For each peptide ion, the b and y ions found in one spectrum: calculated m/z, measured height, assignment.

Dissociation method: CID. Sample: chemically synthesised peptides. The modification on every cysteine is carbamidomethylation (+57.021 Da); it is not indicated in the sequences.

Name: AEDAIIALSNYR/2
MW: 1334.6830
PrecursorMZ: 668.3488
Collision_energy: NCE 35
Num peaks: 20
201.087 2 b2
316.114 6 b3
338.182 19 y2
387.151 15 b4
452.225 55 y3
500.235 41 b5
539.257 100 y4
568.309 4 y10++
613.319 43 b6
652.341 53 y5
684.356 29 b7
723.378 79 y6
797.440 67 b8
836.462 94 y7
884.472 37 b9
949.547 14 y8
998.515 9 b10
1020.584 3 y9
1135.611 5 y10
1161.579 5 b11

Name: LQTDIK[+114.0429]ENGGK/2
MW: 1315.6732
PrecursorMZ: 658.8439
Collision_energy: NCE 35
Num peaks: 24
204.134 5 y2
242.150 29 b2
261.156 6 y3
343.198 7 b3
375.199 13 y4
430.235 4 y7++
458.225 9 b4
487.749 3 y8++
504.241 24 y5
528.770 22 b8++
538.273 29 y9++
557.280 2 b9++
571.309 10 b5
585.791 5 b10++
602.302 18 y10++
746.379 47 y6
813.446 11 b6
859.463 23 y7
942.489 8 b7
974.490 33 y8
1056.532 6 b8
1075.538 100 y9
1113.553 2 b9
1170.575 3 b10

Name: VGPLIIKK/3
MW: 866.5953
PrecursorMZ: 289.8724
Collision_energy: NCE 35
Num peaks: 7
147.113 2 y1
157.097 10 b2
275.208 1 y2
356.260 61 y6++
367.234 3 b4
384.771 100 y7++
388.292 4 y3